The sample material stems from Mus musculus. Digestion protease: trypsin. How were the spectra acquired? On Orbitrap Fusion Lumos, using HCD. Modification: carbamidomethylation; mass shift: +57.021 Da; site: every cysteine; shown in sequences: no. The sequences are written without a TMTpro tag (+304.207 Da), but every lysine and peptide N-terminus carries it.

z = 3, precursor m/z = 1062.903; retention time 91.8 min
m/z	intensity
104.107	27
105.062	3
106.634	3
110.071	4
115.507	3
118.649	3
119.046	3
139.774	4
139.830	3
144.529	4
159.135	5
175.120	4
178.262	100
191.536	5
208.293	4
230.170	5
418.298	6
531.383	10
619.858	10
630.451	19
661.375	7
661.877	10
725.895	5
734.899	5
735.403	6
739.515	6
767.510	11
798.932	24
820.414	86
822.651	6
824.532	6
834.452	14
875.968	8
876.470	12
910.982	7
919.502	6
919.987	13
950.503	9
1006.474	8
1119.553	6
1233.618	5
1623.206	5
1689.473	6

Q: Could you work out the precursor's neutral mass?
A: With 1.00728 as the proton mass, (m/z − 1.00728) × 3 = 3185.687 Da.

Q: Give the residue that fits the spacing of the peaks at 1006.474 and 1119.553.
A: The difference is 113.079, which corresponds to leucine or isoleucine (L/I), residue mass 113.084.

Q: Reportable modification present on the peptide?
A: No, there is none to report.

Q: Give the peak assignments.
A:
175.120: y1 +R
820.414: y6
1006.474: y8 +AD
1119.553: y9 +L
418.298: b1 +L
531.383: b2 +L
630.451: b3 +V
767.510: b4 +H
824.532: b5 +G
619.858: b9++
734.899: b11++ +TE
798.932: b12++ +Q
834.452: b13++ +A
661.375: b10-H2O++
725.895: b11-H2O++
875.968: b14-H2O++
739.515: a4
110.071: immonium H
661.877: b10-H2O++ isotope
735.403: b11++ isotope
876.470: b14-H2O++ isotope

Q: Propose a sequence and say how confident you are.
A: LLVHGPTSETEQATSVLLADPCFQLR
Confidence in the match: 0.99

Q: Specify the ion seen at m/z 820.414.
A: The ion observed at m/z 820.414 is y6. It represents the last 6 residues (PCFQLR), charge 1+.

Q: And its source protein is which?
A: E3 ubiquitin-protein ligase RNF123 (Rnf123, Q5XPI3), residues 1159 to 1184.

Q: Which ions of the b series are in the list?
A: b1, b2, b3, b4, b5, b9, b11, b12 and b13.

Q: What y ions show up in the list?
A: y1, y6, y8 and y9.